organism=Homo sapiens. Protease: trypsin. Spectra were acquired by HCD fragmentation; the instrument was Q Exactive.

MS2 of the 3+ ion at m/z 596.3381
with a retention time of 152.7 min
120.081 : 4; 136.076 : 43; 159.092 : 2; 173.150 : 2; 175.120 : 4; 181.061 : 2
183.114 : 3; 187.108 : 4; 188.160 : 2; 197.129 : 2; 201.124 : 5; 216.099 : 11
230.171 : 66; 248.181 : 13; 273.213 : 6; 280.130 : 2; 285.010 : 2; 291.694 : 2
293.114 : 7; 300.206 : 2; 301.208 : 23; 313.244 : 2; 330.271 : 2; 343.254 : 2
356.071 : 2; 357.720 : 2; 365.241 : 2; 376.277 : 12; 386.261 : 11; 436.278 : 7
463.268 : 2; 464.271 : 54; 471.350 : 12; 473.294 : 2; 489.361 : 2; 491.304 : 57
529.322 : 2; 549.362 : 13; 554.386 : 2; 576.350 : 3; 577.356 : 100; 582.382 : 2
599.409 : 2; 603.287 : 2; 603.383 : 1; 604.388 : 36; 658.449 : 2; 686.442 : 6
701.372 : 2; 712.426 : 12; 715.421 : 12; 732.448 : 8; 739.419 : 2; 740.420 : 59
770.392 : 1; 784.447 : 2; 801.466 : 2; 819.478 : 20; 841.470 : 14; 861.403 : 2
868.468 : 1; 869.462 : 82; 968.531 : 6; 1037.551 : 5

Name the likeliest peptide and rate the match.
[+229.1629]-AYLYEVSQLK[+229.1629]D
Match confidence: 99%

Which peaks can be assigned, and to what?
136.076 immonium Y
187.108 int(VS)
216.099 int(SQ)
230.171 intact tag
273.213 a1
293.114 int(YE)
301.208 b1
357.720 y4-H2O^2
436.278 a2
464.271 b2
471.350 int(LK[+229.1629])
473.294 y2-H2O
491.304 y2
549.362 a3
577.356 b3
599.409 int(QLK[+229.1629])
604.388 y3
686.442 int(SQLK[+229.1629])
712.426 a4
715.421 y4-NH3
732.448 y4
740.420 b4
801.466 y5-H2O
819.478 y5
841.470 a5
869.462 b5
968.531 b6
1037.551 b7-H2O